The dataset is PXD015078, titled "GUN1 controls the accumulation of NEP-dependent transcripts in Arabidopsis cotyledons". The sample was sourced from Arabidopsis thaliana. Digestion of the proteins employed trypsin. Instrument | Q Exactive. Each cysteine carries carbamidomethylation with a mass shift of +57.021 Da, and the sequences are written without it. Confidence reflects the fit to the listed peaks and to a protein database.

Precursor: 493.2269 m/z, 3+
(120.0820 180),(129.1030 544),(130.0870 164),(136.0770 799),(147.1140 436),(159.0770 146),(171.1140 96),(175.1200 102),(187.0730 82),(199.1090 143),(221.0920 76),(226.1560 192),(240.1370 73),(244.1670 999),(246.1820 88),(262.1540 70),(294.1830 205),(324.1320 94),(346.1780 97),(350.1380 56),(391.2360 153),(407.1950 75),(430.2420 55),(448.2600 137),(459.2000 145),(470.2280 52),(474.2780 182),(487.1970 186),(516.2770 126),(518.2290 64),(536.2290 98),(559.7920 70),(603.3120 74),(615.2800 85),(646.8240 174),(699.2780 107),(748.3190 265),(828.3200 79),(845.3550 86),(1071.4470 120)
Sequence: YGEHPDEKYDPK - 0.99
Formula: C66H92N16O23; Mass error: +4.6 ppm; Intensity explained: 64%; Bond coverage: 7 of 11; Precursor neutral mass: 1476.659 Da; Residues whose order the peaks leave open: Y1-G2, P5-D6, K8-D10
Ions assigned:
129.1030,y1-H2O
130.0870,y1-NH3
136.0770,immonium Y
147.1140,y1
159.0770,GE-CO internal
187.0730,GE internal
221.0920,b2
226.1560,y2-H2O
244.1670,y2
324.1320,GEH internal
350.1380,b3
407.1950,KYD internal
459.2000,a4
470.2280,PDEK internal
487.1970,b4
699.2780,b6
748.3190,PDEKYD internal
828.3200,b7